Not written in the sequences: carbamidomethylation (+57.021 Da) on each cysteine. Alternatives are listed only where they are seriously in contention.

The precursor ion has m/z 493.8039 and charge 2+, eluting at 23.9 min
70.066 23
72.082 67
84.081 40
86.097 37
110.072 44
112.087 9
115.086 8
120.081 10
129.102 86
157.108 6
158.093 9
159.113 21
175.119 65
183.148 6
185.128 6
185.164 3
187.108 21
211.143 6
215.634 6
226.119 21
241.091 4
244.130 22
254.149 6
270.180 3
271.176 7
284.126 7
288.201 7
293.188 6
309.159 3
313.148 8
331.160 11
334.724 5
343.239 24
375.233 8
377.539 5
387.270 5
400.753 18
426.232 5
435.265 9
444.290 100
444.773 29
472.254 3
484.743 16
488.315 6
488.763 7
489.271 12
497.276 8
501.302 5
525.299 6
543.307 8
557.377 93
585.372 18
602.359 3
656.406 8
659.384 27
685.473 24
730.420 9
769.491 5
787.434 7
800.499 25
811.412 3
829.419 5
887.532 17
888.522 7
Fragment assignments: 175.119: y(1) +R, 288.201: y(2) +I, 387.270: y(3) +V, 444.290: y(4) +G, 557.377: y(5) +L, 685.473: y(6) +K, 343.239: y(6)++, 800.499: y(7) +D, 400.753: y(7)++, 887.532: y(8) +S, 187.108: b(2) +VS, 157.108: y(1)-H2O, 158.093: y(1)-NH3, 271.176: y(2)-NH3, 334.724: y(6)-NH3++, 435.265: y(8)-H2O++, 284.126: b(3)-H2O, 525.299: b(5)-H2O, 159.113: a(2), 244.130: DK internal, 270.180: LGV internal, 331.160: SDK internal, 72.082: Imm-V, 84.081: Imm-K-NH3, 86.097: Imm-L/I, 112.087: Imm-R-NH3
Best hit: VSDKLGVIR
Confidence: 0.99
Runners-up: n/a
PTMs: none
Elemental formula: C43H79N13O13
Theoretical neutral mass: 985.5920 Da
Precursor mass error: +1.2 ppm
Explained intensity: 60%
Bond coverage: 8 of 8
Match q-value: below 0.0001
Neutral mass: 985.593 Da
Stretches of unproven order: none
Apparently also in the isolation window: GGSGAGLNLSR (2+), giving 375.233: y(3), 602.359: y(5), 659.384: y(6), 730.420: y(7)

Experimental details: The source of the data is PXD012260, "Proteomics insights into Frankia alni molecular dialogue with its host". The sample was sourced from Frankia alni ACN14a. Sample details: strain: ACN14a. The proteins were cleaved with trypsin. Spectra were acquired on Q Exactive.